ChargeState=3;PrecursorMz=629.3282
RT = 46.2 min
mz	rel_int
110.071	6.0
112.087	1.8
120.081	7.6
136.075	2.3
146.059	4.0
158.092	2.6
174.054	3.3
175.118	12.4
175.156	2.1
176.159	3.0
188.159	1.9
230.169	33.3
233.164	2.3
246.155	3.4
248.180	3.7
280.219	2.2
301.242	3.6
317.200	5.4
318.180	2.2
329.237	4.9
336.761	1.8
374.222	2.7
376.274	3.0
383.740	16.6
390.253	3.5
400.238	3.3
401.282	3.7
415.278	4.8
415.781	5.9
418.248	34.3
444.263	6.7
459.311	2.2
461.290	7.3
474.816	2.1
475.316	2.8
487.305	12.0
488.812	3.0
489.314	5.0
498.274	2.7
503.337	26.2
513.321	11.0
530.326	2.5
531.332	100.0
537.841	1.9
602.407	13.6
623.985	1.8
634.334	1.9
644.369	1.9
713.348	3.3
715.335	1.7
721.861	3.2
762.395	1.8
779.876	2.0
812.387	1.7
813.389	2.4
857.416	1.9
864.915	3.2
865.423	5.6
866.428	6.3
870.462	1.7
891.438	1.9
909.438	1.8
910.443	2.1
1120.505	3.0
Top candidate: (tmt)-VDW(kyn)QENDFSK(tmt)R
Confidence in the match: very likely
PTMs: a TMT 6/10/11-plex tag on the N-terminus, oxidation to kynurenine on W3 and a TMT 6/10/11-plex tag on K10
Molecular formula: C77[13C]8H130N20[15N]2O26
Theoretical neutral mass: 1884.9736 Da
Bonds covered: 7 of 10
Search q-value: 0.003
Protein match: Acetyl-CoA carboxylase 1 (Acaca, Q5SWU9)
Taxon: Mus musculus
Peak identities: 112.087 -> imm(R-17) | 120.081 -> imm(F) | 158.092 -> y1-17 | 175.118 -> y1 | 230.169 -> whole tag | 301.242 -> a1 | 329.237 -> b1 | 383.740 -> y4^2+ | 444.263 -> b2 | 498.274 -> y6^2+ | 634.334 -> b3 | 713.348 -> y9-17^2+ | 721.861 -> y9^2+ | 762.395 -> b4 | 891.438 -> b5 | 1120.505 -> b7

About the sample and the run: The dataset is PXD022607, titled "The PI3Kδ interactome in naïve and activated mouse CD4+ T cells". The sample was taken from Mus musculus. Sample conditions: material: CD4+ T cell blasts; extract: streptavidin affinity purification; mixed: p110δ-AviTag vs control pull-down, unstimulated vs TCR-stimulated. The enzyme used for digestion was trypsin. Acquisition: HCD on Q Exactive Plus.